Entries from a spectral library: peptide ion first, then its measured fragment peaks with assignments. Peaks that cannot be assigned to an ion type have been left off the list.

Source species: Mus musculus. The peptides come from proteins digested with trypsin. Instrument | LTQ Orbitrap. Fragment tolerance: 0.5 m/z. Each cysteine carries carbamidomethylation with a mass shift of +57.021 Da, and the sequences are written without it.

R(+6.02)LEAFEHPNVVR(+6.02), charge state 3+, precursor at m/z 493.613
181.2, 687 "y1"; 295.7, 2839 "y5++"; 364.3, 650 "y6++"; 379.4, 694 "y3"; 405.4, 580 "b3"; 436.5, 1120 "b7-H2O++"; 445.4, 7392 "b7++"; 537.9, 718 "y9++";
550.9, 579 "b9++"; 590.5, 9999 "y5"; 591.6, 1515 "y5 M+1"; 600.4, 885 "b10++"; 623.4, 1011 "b5"; 624.4, 352 "b5 M+1"; 659.0, 721 "y11++"; 727.5, 608 "y6";
752.5, 4733 "b6"; 753.6, 1011 "b6 M+1"; 889.6, 2351 "b7"; 890.6, 810 "b7 M+1"
Estimated probability: 0.99

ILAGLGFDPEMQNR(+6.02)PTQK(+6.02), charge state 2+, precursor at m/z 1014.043
468.3, 277 "b5"; 507.3, 265 "b6-H2O"; 620.9, 845 "y10++"; 641.4, 223 "y5"; 654.5, 280 "b7-H2O"; 672.3, 222 "b7"; 755.6, 287 "y6"; 769.4, 603 "b8-H2O";
770.5, 363 "b8-H2O M+1"; 787.4, 2246 "b8"; 788.5, 1019 "b8 M+1"; 865.5, 828 "y7-H2O or y15++"; 883.5, 440 "y7"; 900.8, 1545 "y16++"; 996.5, 1268 "y8-H2O"; 997.5, 1682 "y8-NH3";
998.6, 295 "y8-NH3 M+1"; 1005.2, 387 "prec-H2O++"; 1222.7, 395 "y10-H2O"; 1223.6, 551 "y10-NH3"; 1240.8, 9999 "y10"; 1241.7, 4301 "y10 M+1"; 1338.7, 185 "y11-NH3"; 1355.8, 881 "y11";
1548.7, 438 "b14"; 1559.8, 753 "y13"; 1560.8, 547 "y13 M+1"
Estimated probability: 0.99

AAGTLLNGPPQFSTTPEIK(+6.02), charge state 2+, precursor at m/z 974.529
492.3, 5148 "y4"; 509.4, 2824 "b6-H2O"; 510.4, 1215 "b6-H2O M+1"; 593.4, 1702 "y5"; 680.5, 1367 "b8-H2O"; 681.3, 1195 "b8-NH3"; 694.3, 1949 "y6"; 698.3, 1501 "b8";
781.5, 1676 "y7"; 824.4, 1296 "y15++"; 874.5, 4456 "b10-H2O"; 928.4, 2601 "y8"; 965.7, 2717 "prec-H2O++"; 1250.8, 8252 "y11"; 1403.9, 1333 "y13-H2O"; 1421.8, 9999 "y13";
1456.6, 4260 "b15"
Estimated probability: 0.99

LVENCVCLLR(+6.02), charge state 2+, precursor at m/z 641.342
407.3, 1550 "y3"; 456.3, 1135 "b4"; 567.3, 2841 "y4"; 598.4, 9482 "b5-H2O"; 616.5, 836 "b5"; 632.2, 9999 "prec-H2O++"; 666.5, 2261 "y5"; 715.3, 855 "b6";
826.5, 1316 "y6"; 858.3, 1182 "b7-NH3"; 940.5, 3817 "y7"; 1069.4, 3300 "y8"; 1070.5, 843 "y8 M+1"; 1101.7, 934 "b9"
Estimated probability: 0.99

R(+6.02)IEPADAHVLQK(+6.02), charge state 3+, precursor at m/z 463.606
351.3, 9999 "y6++"; 394.5, 1044 "y3"; 405.3, 1706 "b3"; 408.9, 1025 "y7++"; 448.9, 4660 "b8++"; 493.2, 3215 "y4 or y9++"; 498.3, 2649 "b9++"; 554.8, 2729 "b10++";
619.1, 3735 "b11++"; 688.4, 8197 "b6"; 689.5, 1316 "b6 M+1"; 759.4, 1898 "b7"
Estimated probability: 0.99